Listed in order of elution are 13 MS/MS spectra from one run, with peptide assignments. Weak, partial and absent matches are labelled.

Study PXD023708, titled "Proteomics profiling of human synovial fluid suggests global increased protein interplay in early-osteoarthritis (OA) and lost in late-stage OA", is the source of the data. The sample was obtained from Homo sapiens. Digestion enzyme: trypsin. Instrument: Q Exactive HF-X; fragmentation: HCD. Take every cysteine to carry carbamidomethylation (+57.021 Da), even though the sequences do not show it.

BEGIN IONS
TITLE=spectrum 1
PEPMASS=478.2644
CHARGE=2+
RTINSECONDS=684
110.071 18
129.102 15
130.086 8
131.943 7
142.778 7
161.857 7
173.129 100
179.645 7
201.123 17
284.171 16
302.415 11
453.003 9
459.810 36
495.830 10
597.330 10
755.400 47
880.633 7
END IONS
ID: SISAALEHK
Conf.: moderate
Fragment assignments: 110.071 (H immonium); 129.102 (y1-H2O); 130.086 (y1-NH3); 173.129 (a2); 201.123 (b2); 284.171 (y2); 597.330 (y5); 755.400 (y7)

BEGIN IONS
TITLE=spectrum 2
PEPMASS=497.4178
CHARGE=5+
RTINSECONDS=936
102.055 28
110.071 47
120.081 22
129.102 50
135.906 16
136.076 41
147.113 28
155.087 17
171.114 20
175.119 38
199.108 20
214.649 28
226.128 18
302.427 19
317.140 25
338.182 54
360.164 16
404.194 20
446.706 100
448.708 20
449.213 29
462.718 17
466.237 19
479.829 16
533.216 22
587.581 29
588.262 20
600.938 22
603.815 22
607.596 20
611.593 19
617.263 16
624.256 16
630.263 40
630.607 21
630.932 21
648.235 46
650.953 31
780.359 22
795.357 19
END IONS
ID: RCTDDVRPQDCYHGAGEQYR
Conf.: strong
Mods: only the fixed ones
Fragment assignments: 102.055 (E immonium); 110.071 (H immonium); 136.076 (Y immonium); 175.119 (y1); 317.140 (b2); 338.182 (y2); 449.213 (y3-NH3); 466.237 (y3); 533.216 (b4); 587.581 (b14+++); 630.263 (b16+++); 648.235 (b5); 650.953 (y16+++); 780.359 (y7)

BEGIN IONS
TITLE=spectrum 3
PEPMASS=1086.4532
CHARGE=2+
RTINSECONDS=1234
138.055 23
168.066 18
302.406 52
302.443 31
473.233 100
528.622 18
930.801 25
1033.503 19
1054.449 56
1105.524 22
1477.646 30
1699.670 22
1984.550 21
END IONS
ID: GM[Oxidation]DSCKGDSGGAFAVQDPNDK
Conf.: weak
Fragment assignments: 473.233 (y4); 1033.503 (y9); 1054.449 (p-CH4SO++); 1477.646 (y15); 1699.670 (b17)

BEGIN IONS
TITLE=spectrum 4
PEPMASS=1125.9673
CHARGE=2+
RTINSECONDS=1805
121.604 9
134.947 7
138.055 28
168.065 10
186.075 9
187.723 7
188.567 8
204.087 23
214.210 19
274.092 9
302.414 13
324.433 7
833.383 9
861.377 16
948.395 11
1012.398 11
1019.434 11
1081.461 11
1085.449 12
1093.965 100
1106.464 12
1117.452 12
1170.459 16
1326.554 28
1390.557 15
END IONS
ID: KEDSCQLGYSAGPCMGM[Oxidation]TSR
Conf.: very weak
Next best: KEDSCQLGYSAGPCM[Oxidation]GMTSR [very weak]
Fragment assignments, assuming the first: 833.383 (a7); 861.377 (b7); 948.395 (y9-CH4SO); 1012.398 (y9); 1019.434 (y10-CH4SO); 1081.461 (b9); 1093.965 (p-CH4SO++); 1106.464 (y11-CH4SO); 1117.452 (p-NH3++); 1170.459 (y11); 1326.554 (y13-CH4SO); 1390.557 (y13)

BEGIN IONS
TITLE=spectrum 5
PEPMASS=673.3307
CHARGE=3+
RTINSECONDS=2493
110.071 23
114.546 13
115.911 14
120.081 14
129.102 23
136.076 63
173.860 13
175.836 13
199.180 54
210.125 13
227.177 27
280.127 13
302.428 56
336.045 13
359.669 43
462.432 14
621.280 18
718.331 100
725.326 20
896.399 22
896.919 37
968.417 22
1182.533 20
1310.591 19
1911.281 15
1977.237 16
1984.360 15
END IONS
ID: LLSVSAHQDVSYPCSGAAR
Conf.: strong
Mods: only the fixed ones
Protein: Collagen alpha-2(XI) chain (COL11A2, P13942)
Position in protein: 1642-1660
Species: Homo sapiens
Fragment assignments: 110.071 (H immonium); 136.076 (Y immonium); 199.180 (a2); 227.177 (b2); 359.669 (y7++); 621.280 (y6); 718.331 (y7); 896.399 (y17++); 968.417 (y9); 1182.533 (y11); 1310.591 (y12)

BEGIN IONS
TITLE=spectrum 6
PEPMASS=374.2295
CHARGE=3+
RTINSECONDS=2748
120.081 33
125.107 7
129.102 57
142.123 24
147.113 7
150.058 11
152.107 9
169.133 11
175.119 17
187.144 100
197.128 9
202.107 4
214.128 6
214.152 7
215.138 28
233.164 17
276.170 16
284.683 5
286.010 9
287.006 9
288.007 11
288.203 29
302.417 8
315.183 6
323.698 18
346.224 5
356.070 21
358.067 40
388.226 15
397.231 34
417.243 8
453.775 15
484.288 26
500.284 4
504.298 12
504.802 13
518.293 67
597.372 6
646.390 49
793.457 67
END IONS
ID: LTIFKTELR
Conf.: very strong
Mods: none
Protein: Apolipoprotein B-100 (APOB, P04114)
Position in protein: 4036-4044
Species: Homo sapiens
Fragment assignments: 120.081 (F immonium); 175.119 (y1); 187.144 (a2); 197.128 (b2-H2O); 215.138 (b2); 276.170 (int(FK)); 288.203 (y2); 315.183 (y5-NH3++); 323.698 (y5++); 388.226 (y6-H2O++); 397.231 (y6++); 417.243 (y3); 453.775 (y7++); 500.284 (y4-H2O); 504.298 (y8++); 504.802 (y8++ 13C); 518.293 (y4); 646.390 (y5); 793.457 (y6)

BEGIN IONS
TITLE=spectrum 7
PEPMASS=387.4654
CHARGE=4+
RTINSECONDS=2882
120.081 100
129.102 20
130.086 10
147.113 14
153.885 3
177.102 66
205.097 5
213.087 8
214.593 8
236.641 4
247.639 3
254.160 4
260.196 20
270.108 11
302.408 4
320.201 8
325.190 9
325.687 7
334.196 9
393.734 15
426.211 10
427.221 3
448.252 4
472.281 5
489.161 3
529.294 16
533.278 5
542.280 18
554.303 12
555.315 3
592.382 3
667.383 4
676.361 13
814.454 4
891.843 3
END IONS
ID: GFPRGDKLFGPDLK
Conf.: strong
Mods: none
Protein: Alpha-2-antiplasmin (SERPINF2, P08697)
Position in protein: 462-475
Species: Homo sapiens
Fragment assignments: 120.081 (F immonium); 129.102 (y1-H2O); 130.086 (y1-NH3); 147.113 (y1); 177.102 (a2); 205.097 (b2); 213.087 (int(PD)); 236.641 (y4++); 254.160 (int(PR)); 260.196 (y2); 270.108 (int(GPD)); 426.211 (int(PRGD)); 448.252 (y12+++); 472.281 (y4); 529.294 (y5); 554.303 (int(PRGDK)); 667.383 (int(PRGDKL)); 676.361 (y6)

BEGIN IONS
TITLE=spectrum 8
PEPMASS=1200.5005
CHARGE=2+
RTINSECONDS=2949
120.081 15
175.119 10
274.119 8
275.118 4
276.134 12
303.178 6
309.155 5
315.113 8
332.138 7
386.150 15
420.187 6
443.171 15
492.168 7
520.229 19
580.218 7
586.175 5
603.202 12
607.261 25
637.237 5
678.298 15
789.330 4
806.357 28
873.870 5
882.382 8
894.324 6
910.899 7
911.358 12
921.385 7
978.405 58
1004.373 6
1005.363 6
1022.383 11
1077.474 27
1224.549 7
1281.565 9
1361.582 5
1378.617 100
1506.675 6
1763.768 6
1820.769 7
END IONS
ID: GSFQCGPCQPGFVGDQASGCQR
Conf.: very strong
Mods: only the fixed ones
Protein: Cartilage oligomeric matrix protein (COMP, P49747)
Position in protein: 202-223
Species: Homo sapiens
Fragment assignments: 120.081 (F immonium); 175.119 (y1); 274.119 (b3-H2O); 276.134 (int(FQ)); 303.178 (y2); 315.113 (int(CGP)); 386.150 (int(PCQ)); 420.187 (b4); 443.171 (int(QCGP)); 520.229 (y4); 580.218 (b5); 607.261 (y5); 637.237 (b6); 678.298 (y6); 789.330 (y7-NH3); 806.357 (y7); 873.870 (y16-NH3++); 882.382 (y16++); 894.324 (b8); 910.899 (y17++); 921.385 (y8); 978.405 (y9); 1004.373 (b9-H2O); 1005.363 (b9-NH3); 1022.383 (b9); 1077.474 (y10); 1224.549 (y11); 1281.565 (y12); 1361.582 (y13-NH3); 1378.617 (y13); 1506.675 (y14); 1763.768 (y16); 1820.769 (y17)

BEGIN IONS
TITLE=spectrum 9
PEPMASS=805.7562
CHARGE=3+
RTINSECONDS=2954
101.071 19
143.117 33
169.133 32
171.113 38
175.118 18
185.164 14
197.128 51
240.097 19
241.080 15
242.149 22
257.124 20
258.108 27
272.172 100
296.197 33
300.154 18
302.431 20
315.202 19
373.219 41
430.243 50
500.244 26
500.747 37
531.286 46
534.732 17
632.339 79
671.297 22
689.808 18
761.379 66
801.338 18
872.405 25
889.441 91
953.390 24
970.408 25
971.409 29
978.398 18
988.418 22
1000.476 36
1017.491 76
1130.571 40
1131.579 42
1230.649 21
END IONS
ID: no confident match

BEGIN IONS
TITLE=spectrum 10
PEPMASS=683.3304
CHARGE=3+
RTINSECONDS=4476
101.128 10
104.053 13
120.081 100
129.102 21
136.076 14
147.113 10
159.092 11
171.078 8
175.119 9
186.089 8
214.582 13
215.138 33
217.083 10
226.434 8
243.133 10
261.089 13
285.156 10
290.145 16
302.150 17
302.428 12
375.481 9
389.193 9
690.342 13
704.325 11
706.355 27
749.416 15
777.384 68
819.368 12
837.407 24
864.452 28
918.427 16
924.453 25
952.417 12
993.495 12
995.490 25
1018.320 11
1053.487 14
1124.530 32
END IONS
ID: RLYGSEAFATDFQDSAAAK
Conf.: strong
Mods: none
Protein: Alpha-1-antichymotrypsin (SERPINA3, P01011)
Position in protein: 159-177
Species: Homo sapiens
Fragment assignments: 120.081 (F immonium); 129.102 (y1-H2O); 136.076 (Y immonium); 147.113 (y1); 217.083 (int(SE)); 389.193 (b7++); 690.342 (y7); 706.355 (b6); 777.384 (b7); 837.407 (y8); 924.453 (b8); 995.490 (b9); 1053.487 (y10); 1124.530 (y11)

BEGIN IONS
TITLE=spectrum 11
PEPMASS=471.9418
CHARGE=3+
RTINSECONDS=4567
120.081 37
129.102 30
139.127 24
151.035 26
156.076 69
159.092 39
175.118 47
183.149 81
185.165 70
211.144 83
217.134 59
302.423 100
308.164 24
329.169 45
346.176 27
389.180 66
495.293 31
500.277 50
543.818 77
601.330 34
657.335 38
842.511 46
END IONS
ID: VLDPFTIKPLDR
Conf.: very strong
Mods: none
Protein: Transketolase (TKT, P29401)
Position in protein: 531-542
Species: Homo sapiens
Fragment assignments: 120.081 (F immonium); 175.118 (y1); 185.165 (a2); 346.176 (int(PFT)); 495.293 (y8++); 500.277 (y4); 543.818 (y9++); 601.330 (y10++); 842.511 (y7)

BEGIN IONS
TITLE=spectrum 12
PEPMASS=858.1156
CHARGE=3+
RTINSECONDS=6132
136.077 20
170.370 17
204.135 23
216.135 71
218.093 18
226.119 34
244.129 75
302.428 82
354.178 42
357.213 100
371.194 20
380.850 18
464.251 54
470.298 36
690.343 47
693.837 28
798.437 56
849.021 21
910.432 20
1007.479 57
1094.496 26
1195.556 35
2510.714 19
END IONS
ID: GSVLLAQELPQQLTSPGYPEPYGK
Conf.: strong
Mods: none
Protein: Complement C1r subcomponent-like protein (C1RL, Q9NZP8)
Position in protein: 40-63
Species: Homo sapiens
Fragment assignments: 136.077 (Y immonium); 204.135 (y2); 216.135 (a3); 226.119 (b3-H2O); 244.129 (b3); 354.178 (int(PQQ)); 357.213 (b4); 371.194 (int(QEL)); 464.251 (y4); 470.298 (b5); 690.343 (y6); 798.437 (b8); 910.432 (y8); 1007.479 (y9); 1195.556 (y11)

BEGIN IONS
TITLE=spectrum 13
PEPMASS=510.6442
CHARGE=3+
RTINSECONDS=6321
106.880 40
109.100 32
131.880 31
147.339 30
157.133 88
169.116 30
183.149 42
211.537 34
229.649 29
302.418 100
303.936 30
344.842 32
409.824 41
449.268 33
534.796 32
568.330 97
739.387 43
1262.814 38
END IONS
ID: ALPLALVLHELGAGR
Conf.: weak
Fragment assignments: 157.133 (a2); 449.268 (y13+++); 568.330 (y11++); 739.387 (y7)